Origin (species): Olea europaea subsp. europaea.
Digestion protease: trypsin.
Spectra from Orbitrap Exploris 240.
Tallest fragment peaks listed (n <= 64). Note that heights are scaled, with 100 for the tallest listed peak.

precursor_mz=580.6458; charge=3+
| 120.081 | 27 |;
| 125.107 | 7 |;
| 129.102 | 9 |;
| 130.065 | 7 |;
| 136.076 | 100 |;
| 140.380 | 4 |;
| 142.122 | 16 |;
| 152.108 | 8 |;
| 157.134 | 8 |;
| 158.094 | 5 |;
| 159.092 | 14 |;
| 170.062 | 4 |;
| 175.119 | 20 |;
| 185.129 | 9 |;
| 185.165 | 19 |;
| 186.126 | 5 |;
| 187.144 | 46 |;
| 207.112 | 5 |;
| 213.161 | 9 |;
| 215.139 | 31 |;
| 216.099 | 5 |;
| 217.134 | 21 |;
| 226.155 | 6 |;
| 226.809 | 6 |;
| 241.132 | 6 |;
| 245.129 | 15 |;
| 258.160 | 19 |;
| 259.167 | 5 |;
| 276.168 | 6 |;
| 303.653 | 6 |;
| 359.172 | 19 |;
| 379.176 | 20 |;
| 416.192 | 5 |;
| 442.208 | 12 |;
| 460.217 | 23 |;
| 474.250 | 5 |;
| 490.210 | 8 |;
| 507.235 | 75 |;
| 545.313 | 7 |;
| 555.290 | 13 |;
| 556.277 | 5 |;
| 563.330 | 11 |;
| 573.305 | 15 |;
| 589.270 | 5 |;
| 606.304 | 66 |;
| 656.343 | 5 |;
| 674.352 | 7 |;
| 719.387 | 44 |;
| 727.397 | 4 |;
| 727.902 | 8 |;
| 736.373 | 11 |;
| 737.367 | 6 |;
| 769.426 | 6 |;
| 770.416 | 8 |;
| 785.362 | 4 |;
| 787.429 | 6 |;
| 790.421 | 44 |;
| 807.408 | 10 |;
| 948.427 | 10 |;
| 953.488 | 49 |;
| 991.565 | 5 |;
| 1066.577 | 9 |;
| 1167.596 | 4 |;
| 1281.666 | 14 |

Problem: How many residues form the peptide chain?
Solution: Number of residues: 15.

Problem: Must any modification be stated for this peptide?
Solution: The answer is no.

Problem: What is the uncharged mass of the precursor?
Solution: (m/z − 1.00728) × 3 = 1738.916 Da.

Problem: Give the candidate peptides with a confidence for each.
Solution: LTPFNTLYALVQCTR
Conf.: 99%

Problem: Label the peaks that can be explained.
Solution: immonium F = 120.081, immonium Y = 136.076, AL-CO internal = 157.134, y1-NH3 = 158.094, y1 = 175.119, AL internal = 185.129, LV-CO internal = 185.165, a2 = 187.144, LV internal = 213.161, b2 = 215.139, NT internal = 216.099, PF-CO internal = 217.134, PF internal = 245.129, y2-H2O = 258.160, y2 = 276.168, y5^2+ = 303.653, PFN internal = 359.172, y3 = 379.176, TPFN internal = 460.217, y4-NH3 = 490.210, y4 = 507.235, a5 = 545.313, b5-H2O = 555.290, b5-NH3 = 556.277, b5 = 573.305, y5-NH3 = 589.270, y5 = 606.304, b6-H2O = 656.343, b6 = 674.352, y6 = 719.387, b7-H2O = 769.426, b7-NH3 = 770.416, b7 = 787.429, y7 = 790.421, y8 = 953.488, y9 = 1066.577, y11 = 1281.666

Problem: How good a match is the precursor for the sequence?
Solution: The expected m/z is 580.6432, making the error +4.6 ppm.